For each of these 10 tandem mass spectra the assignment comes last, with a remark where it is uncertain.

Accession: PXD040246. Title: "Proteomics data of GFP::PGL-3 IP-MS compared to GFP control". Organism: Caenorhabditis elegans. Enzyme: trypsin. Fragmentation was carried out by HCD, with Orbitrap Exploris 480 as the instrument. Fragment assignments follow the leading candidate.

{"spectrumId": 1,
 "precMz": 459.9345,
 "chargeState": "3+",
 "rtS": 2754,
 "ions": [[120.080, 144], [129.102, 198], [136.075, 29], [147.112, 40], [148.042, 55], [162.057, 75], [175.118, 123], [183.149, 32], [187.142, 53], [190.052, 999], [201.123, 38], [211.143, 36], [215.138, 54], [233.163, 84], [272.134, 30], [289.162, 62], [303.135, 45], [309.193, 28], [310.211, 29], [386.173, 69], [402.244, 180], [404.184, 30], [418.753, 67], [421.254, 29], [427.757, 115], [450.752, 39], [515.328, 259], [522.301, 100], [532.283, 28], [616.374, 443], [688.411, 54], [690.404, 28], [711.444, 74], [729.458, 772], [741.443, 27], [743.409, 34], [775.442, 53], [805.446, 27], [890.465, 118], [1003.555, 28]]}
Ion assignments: none made
Interpretation: no peptide assigned
Measured neutral mass: 1376.782 Da

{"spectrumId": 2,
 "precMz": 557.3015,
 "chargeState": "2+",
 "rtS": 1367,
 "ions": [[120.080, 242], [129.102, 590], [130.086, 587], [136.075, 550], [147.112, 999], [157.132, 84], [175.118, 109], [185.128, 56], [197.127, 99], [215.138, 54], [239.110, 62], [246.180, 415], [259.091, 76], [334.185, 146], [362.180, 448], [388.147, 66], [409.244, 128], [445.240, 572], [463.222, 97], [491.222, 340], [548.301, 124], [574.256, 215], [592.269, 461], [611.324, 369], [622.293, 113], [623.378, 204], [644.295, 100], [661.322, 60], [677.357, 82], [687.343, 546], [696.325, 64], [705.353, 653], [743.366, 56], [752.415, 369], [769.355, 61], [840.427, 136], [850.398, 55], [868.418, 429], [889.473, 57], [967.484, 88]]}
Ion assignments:
147.112 → y_1 +K
246.180 → y_2 +V
409.244 → y_3 +Y
623.378 → y_5 +TL
752.415 → y_6 +E
889.473 → y_7 +H
445.240 → y_7²⁺
362.180 → b_3 +[Glu->pyro-Glu]-EIH
491.222 → b_4 +E
592.269 → b_5 +T
705.353 → b_6 +L
868.418 → b_7 +Y
967.484 → b_8 +V
129.102 → y_1-H2O
130.086 → y_1-NH3
574.256 → b_5-H2O
687.343 → b_6-H2O
850.398 → b_7-H2O
197.127 → a_2
334.185 → a_3
677.357 → a_6
215.138 → int(TL)
136.075 → immonium Y
Interpretation: [Glu->pyro-Glu]-EIHETLYVK
Assignment confidence: more likely than not, 75%
Other possibilities: something else - less likely, 25%
Measured neutral mass: 1112.588 Da

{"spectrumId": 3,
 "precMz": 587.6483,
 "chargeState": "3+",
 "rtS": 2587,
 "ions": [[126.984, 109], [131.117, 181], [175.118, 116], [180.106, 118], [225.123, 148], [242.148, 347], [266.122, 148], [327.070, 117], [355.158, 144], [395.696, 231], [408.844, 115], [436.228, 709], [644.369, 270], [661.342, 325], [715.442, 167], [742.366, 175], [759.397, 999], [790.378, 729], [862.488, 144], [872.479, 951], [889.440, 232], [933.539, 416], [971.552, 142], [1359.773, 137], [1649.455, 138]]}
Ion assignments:
175.118 → y_1 +R
644.369 → y_5
759.397 → y_6 +N[Deamidated]
872.479 → y_7 +L
971.552 → y_8 +V
266.122 → b_2 +HQ
436.228 → b_4 +GL
661.342 → b_6 +PQ
790.378 → b_7 +E
395.696 → b_7²⁺
889.440 → b_8 +V
742.366 → y_6-NH3
355.158 → int(PQE)
Interpretation: HQGLPQEVLN[Deamidated]ENLLR
Assignment confidence: highly likely, 95%
Modifications: deamidation on N10 | Precursor mass error: +0.8 ppm | Species: Bos taurus | Measured neutral mass: 1759.923 Da | Order not shown by the fragments: H1-Q2, G3-L4, P5-Q6, E11-L14

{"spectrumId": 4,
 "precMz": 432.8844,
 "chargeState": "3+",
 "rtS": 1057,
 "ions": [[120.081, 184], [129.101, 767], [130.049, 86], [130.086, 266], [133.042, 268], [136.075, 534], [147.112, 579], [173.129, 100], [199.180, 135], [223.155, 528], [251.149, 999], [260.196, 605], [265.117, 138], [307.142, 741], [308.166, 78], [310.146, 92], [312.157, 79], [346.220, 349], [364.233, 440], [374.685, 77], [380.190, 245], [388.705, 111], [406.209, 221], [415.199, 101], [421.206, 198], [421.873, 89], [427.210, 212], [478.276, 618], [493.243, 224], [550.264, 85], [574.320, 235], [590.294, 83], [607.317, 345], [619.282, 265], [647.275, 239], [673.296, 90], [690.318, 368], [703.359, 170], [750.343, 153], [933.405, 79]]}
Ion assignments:
147.112 → y_1 +K
307.142 → y_2 +C[Carbamidomethyl]
406.209 → y_3 +V
493.243 → y_4 +S
550.264 → y_5 +G
619.282 → y_6 +S[Dehydrated]
310.146 → y_6²⁺
690.318 → y_7 +A
933.405 → y_9 +NE
251.149 → b_2 +HL
364.233 → b_3 +L
478.276 → b_4 +N
607.317 → b_5 +E
129.101 → y_1-H2O
130.086 → y_1-NH3
673.296 → y_7-NH3
346.220 → b_3-H2O
590.294 → b_5-NH3
223.155 → a_2
427.210 → p-NH3³⁺
133.042 → immonium C(cam)
Interpretation: HLLNEAS[Dehydrated]GSVC[Carbamidomethyl]K
Assignment confidence: highly likely, 90%
Modifications: dehydration on S7 and carbamidomethylation on C11 | Precursor mass error: +1.7 ppm | Species: Caenorhabditis elegans | Measured neutral mass: 1295.631 Da | Order not shown by the fragments: H1-L2

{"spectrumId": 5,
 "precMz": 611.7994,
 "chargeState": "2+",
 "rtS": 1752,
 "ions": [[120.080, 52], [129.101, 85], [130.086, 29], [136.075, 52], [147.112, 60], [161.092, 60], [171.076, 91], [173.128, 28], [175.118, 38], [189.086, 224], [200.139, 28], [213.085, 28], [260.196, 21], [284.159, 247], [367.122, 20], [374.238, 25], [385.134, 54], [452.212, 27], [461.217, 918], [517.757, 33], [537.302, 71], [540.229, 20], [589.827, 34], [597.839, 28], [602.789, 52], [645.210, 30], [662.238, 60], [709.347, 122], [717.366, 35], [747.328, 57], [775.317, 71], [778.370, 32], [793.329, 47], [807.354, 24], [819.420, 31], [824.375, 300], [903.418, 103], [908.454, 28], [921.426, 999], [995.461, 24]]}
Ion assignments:
147.112 → y_1 +K
260.196 → y_2 +L
374.238 → y_3 +N
537.302 → y_4 +Y
709.347 → y_6 +GD
824.375 → y_7 +N[Deamidated]
921.426 → y_8 +P
461.217 → y_8²⁺
517.757 → y_9²⁺ +I
189.086 → b_2 +TS
129.101 → y_1-H2O
130.086 → y_1-NH3
807.354 → y_7-NH3
903.418 → y_8-H2O
452.212 → y_8-H2O²⁺
171.076 → b_2-H2O
284.159 → b_3-H2O
161.092 → a_2
602.789 → p-H2O²⁺
213.085 → int(PN[Deamidated])
385.134 → int(PN[Deamidated]GD)
662.238 → int(PN[Deamidated]GDYN)
136.075 → immonium Y
Interpretation: TSIPN[Deamidated]GDYNLK
Assignment confidence: almost certain, 99%
Modifications: deamidation on N5 | Precursor mass error: -2.8 ppm | Species: Caenorhabditis elegans | Measured neutral mass: 1221.584 Da | Order not shown by the fragments: T1-S2, G6-D7

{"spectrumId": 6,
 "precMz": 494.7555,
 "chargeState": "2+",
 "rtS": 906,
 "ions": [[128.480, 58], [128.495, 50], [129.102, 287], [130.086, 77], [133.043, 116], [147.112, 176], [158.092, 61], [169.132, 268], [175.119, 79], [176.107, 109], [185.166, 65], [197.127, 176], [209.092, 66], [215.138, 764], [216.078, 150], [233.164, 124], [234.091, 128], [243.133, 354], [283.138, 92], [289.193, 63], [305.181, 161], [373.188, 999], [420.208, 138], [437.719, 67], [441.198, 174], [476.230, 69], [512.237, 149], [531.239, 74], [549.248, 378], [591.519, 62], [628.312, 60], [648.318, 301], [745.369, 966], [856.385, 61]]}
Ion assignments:
147.112 → y_1 +K
305.181 → y_3 +AS
420.208 → y_4 +D
549.248 → y_5 +E
648.318 → y_6 +V
745.369 → y_7 +P
373.188 → y_7²⁺
243.133 → b_2 +IE
129.102 → y_1-H2O
130.086 → y_1-NH3
531.239 → y_5-H2O
215.138 → a_2
169.132 → int(PV-CO)
197.127 → int(PV)
441.198 → int(PVED)
512.237 → int(PVEDA)
Interpretation: IEPVEDASK via the M+1 peak
Assignment confidence: almost certain, 99%
Modifications: none | Species: Caenorhabditis elegans | Measured neutral mass: 987.496 Da (M+1 peak) | Order not shown by the fragments: I1-E2, A7-S8

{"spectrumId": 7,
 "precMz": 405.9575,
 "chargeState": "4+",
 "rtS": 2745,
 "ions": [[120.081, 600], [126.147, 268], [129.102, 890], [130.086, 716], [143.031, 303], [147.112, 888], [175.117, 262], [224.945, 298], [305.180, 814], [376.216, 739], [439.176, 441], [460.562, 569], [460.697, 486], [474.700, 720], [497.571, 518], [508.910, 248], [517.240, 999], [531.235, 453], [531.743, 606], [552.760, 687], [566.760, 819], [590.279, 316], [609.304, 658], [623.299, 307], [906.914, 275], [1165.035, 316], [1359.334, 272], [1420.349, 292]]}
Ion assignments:
147.112 → y_1 +K
305.180 → y_3 +GT
376.216 → y_4 +A
590.279 → y_11²⁺
460.562 → y_13³⁺ +SL
439.176 → b_7²⁺
474.700 → b_8²⁺ +A
531.235 → b_9²⁺ +L
566.760 → b_10²⁺ +A
623.299 → b_11²⁺ +I
129.102 → y_1-H2O
130.086 → y_1-NH3
Interpretation: IQSLMEHALAIAGTK and a calcium ion in place of two protons (+37.947 Da), position not fixed by the fragments
Assignment confidence: highly likely, 90%
Measured neutral mass: 1619.801 Da

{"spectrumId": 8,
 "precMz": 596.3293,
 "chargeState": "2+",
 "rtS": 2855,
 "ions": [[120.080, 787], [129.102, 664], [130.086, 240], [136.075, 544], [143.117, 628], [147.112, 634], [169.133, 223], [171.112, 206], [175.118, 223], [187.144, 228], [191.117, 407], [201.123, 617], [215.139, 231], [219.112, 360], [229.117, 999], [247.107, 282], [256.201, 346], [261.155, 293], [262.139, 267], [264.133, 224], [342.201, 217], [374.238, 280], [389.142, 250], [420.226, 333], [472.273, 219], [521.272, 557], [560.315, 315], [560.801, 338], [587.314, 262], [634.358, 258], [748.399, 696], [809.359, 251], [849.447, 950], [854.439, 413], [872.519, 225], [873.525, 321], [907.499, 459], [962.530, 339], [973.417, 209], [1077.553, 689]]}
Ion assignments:
147.112 → y_1 +K
420.226 → y_3 +C[Carbamidomethyl]L
521.272 → y_4 +T
634.358 → y_5 +L
748.399 → y_6 +N
849.447 → y_7 +T
962.530 → y_8 +L
1077.553 → y_9 +D
229.117 → b_2 +ID
342.201 → b_3 +L
129.102 → y_1-H2O
130.086 → y_1-NH3
201.123 → a_2
587.314 → p-NH3²⁺
187.144 → int(LT-CO)
215.139 → int(LT)
Interpretation: IDLTNLTC[Carbamidomethyl]LK via the M+1 peak
Assignment confidence: almost certain, 99%
Modifications: carbamidomethylation on C8 | Species: Caenorhabditis elegans | Measured neutral mass: 1190.644 Da (M+1 peak) | Order not shown by the fragments: C8-L9

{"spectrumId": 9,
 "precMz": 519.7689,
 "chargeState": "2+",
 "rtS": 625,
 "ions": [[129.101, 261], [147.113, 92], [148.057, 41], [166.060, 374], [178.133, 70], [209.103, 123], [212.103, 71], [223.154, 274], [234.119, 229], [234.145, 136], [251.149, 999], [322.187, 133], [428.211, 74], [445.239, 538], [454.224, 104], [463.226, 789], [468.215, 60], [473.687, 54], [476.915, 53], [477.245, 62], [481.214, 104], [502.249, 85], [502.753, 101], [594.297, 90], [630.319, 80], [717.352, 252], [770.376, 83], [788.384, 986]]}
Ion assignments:
147.113 → y_1 +K
234.145 → y_2 +S
445.239 → y_4 +PN
630.319 → y_6 +GQ
717.352 → y_7 +S
788.384 → y_8 +A
463.226 → y_9²⁺ +H
251.149 → b_2 +LH
322.187 → b_3 +A
594.297 → b_6 +SGQ
129.101 → y_1-H2O
428.211 → y_4-NH3
770.376 → y_8-H2O
454.224 → y_9-H2O²⁺
223.154 → a_2
209.103 → int(HA)
212.103 → int(PN)
Interpretation: LHASGQPNSK
Assignment confidence: almost certain, 99%
Modifications: none | Precursor mass error: -2.1 ppm | Species: Caenorhabditis elegans | Measured neutral mass: 1037.523 Da | Termini: one end was not made by the enzyme | Order not shown by the fragments: G5-Q6, P7-N8

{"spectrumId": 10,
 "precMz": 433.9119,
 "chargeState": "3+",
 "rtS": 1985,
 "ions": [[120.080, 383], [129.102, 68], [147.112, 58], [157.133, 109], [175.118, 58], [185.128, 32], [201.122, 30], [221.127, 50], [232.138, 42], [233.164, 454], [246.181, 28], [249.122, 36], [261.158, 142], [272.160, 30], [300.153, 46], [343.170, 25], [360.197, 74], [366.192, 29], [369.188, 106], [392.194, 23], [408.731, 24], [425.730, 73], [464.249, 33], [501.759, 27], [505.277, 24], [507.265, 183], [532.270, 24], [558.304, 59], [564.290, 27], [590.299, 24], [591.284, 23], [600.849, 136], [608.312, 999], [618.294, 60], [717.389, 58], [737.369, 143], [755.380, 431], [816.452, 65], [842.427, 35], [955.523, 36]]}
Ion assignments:
175.118 → y_1 +R
532.270 → y_4 +LED
717.389 → y_6 +GK
816.452 → y_7 +V
408.731 → y_7²⁺
501.759 → y_8²⁺ +E[Carbamidomethyl]
558.304 → y_9²⁺ +L
185.128 → b_2 +AL
157.133 → a_2
Interpretation: ALLE[Carbamidomethyl]VGKLEDR
Assignment confidence: about even, 40%
Other possibilities: something else - about even, 60%
Measured neutral mass: 1298.714 Da